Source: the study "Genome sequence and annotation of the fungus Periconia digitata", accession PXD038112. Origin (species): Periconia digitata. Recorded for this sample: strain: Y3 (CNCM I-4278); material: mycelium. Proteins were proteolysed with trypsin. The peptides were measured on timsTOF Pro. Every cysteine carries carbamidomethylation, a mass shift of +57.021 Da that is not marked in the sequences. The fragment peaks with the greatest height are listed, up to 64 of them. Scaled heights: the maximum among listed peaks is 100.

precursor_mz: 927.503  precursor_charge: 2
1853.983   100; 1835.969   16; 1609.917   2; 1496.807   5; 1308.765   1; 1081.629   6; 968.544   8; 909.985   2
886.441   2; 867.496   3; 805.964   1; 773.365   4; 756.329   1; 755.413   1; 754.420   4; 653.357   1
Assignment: EDISTNLLTLTQLHQK (probable, 90%)
PTMs: none
Elemental formula: C80H136N22O28
Calculated monoisotopic mass: 1852.9894 Da
Protein: CobW/HypB/UreG nucleotide-binding domain-containing protein (PDIGIT_LOCUS1307, A0A9W4XKB5)
Taxon: Periconia digitata
Measured neutral mass: 1852.991 Da
Peak labels:
mz,ion
653.357,y5
754.420,y6
867.496,y7
968.544,y8
1081.629,y9
1308.765,y11
1496.807,y13
1609.917,y14
773.365,b7
886.441,b8
756.329,b7-17
1853.983,precursor